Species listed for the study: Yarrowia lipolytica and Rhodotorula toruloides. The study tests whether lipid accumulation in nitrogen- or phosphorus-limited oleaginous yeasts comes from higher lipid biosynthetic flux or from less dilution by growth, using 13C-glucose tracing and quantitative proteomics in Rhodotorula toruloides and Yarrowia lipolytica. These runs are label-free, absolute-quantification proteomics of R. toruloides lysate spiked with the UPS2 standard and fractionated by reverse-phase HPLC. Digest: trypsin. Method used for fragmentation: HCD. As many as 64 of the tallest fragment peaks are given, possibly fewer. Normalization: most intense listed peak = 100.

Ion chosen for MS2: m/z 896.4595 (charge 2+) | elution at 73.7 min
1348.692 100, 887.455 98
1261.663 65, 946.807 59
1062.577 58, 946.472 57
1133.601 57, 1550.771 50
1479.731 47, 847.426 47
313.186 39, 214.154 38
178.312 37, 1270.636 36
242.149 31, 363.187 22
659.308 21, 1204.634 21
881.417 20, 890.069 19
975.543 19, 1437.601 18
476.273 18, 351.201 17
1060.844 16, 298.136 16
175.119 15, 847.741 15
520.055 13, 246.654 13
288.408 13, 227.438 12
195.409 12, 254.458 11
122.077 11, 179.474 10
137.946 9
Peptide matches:
* QLAMSGAASSDILALTDK: 0.98
Modifications: none | Formula: C75H130N20O28S | Backbone bonds with an ion: 9 of 17 | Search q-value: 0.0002 | Order not fixed by the main ion series: Q1-L2, A8-S9, S10-A14, T16-K18
Peaks accounted for: y14 = 1348.69 | precursor-H2O++ = 887.46 | y13 = 1261.66 | y11 = 1133.60 | y16 = 1550.77 | y15 = 1479.73 | b3 = 313.19 | a2 = 214.15 | b2 = 242.15 | y3 = 363.19 | y12 = 1204.63 | y9 = 975.54 | y4 = 476.27